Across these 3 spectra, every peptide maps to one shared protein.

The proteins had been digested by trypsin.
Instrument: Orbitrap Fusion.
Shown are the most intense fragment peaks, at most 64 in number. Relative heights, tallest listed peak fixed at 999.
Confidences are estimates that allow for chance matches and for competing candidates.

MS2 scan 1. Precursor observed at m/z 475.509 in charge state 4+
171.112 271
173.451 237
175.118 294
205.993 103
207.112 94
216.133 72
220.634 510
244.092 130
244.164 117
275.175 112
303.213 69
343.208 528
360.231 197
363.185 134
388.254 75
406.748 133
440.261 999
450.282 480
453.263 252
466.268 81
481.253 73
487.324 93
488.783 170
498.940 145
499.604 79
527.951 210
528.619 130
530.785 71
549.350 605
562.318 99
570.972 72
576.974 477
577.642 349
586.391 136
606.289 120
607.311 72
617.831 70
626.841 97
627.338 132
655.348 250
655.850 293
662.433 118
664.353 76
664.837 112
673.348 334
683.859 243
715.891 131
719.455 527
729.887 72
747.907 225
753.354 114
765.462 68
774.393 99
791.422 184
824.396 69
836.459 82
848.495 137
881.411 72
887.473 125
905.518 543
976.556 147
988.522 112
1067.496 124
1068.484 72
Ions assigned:
171.112 → b2
175.118 → y1
216.133 → int. SK
244.092 → int. DQ
275.175 → y4^2
303.213 → y2
360.231 → y6^2
450.282 → y3
453.263 → y8^2
488.783 → y9^2
498.940 → y13^3
527.951 → y14^3
549.350 → y4
562.318 → y10^2
576.974 → y15^3
617.831 → y11-NH3^2
662.433 → y5
683.859 → y12^2
719.455 → y6
747.907 → y13^2
791.422 → y14^2
848.495 → y7
905.518 → y8
976.556 → y9
Candidate sequences:
- AVFSKDQFAGEGLVFKR, 0.99

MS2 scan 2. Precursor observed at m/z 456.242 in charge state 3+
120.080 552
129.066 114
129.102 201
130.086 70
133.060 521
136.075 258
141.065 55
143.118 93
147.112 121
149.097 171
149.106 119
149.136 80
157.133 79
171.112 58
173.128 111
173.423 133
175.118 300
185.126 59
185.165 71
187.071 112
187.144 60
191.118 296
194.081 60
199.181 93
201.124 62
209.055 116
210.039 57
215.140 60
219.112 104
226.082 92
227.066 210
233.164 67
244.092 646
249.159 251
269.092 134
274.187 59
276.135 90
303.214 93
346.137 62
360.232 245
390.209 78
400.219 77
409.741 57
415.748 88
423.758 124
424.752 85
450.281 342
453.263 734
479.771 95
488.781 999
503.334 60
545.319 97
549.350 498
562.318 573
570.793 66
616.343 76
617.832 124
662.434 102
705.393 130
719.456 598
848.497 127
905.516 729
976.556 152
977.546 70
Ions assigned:
120.080 → F immonium
129.066 → int. AG
143.118 → int. GL-CO
171.112 → int. GL
175.118 → y1
187.071 → int. GE
191.118 → int. FA-CO
219.112 → int. FA
226.082 → b2-H2O
227.066 → b2-NH3
244.092 → b2
276.135 → int. QF
303.214 → y2
360.232 → y6^2
415.748 → y7-H2O^2
424.752 → y7^2
450.281 → y3
453.263 → y8^2
479.771 → y9-H2O^2
488.781 → y9^2
549.350 → y4
562.318 → y10^2
617.832 → y11-NH3^2
662.434 → y5
719.456 → y6
848.497 → y7
905.516 → y8
976.556 → y9
Candidate sequences:
- DQFAGEGLVFKR, 0.99

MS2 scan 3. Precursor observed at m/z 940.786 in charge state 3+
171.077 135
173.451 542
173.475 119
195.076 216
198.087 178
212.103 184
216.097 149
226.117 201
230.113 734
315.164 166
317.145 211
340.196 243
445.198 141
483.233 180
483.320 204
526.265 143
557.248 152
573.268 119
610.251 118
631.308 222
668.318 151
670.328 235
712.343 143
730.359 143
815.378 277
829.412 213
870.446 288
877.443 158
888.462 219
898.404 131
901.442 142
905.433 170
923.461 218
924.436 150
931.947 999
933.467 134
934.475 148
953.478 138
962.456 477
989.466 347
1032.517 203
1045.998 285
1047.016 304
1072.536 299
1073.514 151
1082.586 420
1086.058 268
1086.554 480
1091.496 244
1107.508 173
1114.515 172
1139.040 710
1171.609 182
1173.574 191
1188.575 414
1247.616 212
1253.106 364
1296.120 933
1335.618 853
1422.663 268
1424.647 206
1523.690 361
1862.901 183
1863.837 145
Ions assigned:
198.087 → int. QS-H2O
212.103 → b2-H2O
216.097 → int. QS
230.113 → b2
315.164 → int. SGAV
317.145 → b3
340.196 → int. PNK
445.198 → b5
526.265 → b6-H2O
668.318 → y9^2
712.343 → b7-H2O
730.359 → b7
815.378 → y5
931.947 → y14^2
962.456 → y6
989.466 → y15^2
1045.998 → y16^2
1091.496 → y7
1139.040 → y17^2
1188.575 → y18^2
1296.120 → y21^2
1335.618 → y9
1422.663 → y10
1523.690 → y11
1862.901 → y14
Candidate sequences:
- TQSGAVWLDPNKTSPFEFYQYWR, 0.99

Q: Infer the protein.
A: Tyrosine--tRNA ligase (tyrS, A0A3E2VIU5, Enterocloster citroniae).

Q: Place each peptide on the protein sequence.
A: TQSGAVWLDPNKTSPFEFYQYWR (231-253), AVFSKDQFAGEGLVFKR (381-397), DQFAGEGLVFKR (386-397).

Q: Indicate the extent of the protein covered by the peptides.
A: They account for 40 of the protein's 408 residues (10%).